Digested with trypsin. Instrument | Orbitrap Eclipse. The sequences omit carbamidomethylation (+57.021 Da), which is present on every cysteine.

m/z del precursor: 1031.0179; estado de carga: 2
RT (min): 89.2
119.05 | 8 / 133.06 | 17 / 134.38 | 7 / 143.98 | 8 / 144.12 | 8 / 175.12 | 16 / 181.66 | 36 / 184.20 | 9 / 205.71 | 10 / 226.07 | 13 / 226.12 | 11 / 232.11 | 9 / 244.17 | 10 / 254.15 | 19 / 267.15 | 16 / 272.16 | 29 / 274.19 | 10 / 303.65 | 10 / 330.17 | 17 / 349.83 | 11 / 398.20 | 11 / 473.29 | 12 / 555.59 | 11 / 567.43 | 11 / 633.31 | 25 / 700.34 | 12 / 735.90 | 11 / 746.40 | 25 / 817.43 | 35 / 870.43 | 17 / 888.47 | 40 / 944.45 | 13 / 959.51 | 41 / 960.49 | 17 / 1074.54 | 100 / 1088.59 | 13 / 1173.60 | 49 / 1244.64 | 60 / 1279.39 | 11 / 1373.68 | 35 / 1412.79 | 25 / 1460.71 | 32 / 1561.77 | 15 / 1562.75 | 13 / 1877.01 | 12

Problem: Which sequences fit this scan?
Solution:
1. VATIDTSEAVDAAALCQAVR: almost certain, 99%

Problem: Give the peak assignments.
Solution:
| m/z | ion |
|---|---|
| 175.12 | y1 |
| 244.17 | a3 |
| 254.15 | b3-H2O |
| 272.16 | b3 |
| 274.19 | y2 |
| 330.17 | int TID |
| 473.29 | y4 |
| 633.31 | y5 |
| 746.40 | y6 |
| 817.43 | y7 |
| 870.43 | b9-H2O |
| 888.47 | y8 |
| 959.51 | y9 |
| 1074.54 | y10 |
| 1173.60 | y11 |
| 1244.64 | y12 |
| 1373.68 | y13 |
| 1460.71 | y14 |
| 1561.77 | y15 |

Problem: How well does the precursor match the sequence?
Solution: Calculation gives m/z 1031.0177, hence an error of +0.2 ppm.

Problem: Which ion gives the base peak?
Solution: The identity of the m/z 1074.54 peak is y10: the last 10 residues (DAAALCQAVR), charge 1+.

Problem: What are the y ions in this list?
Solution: y1, y2, y4, y5, y6, y7, y8, y9, y10, y11, y12, y13, y14 and y15.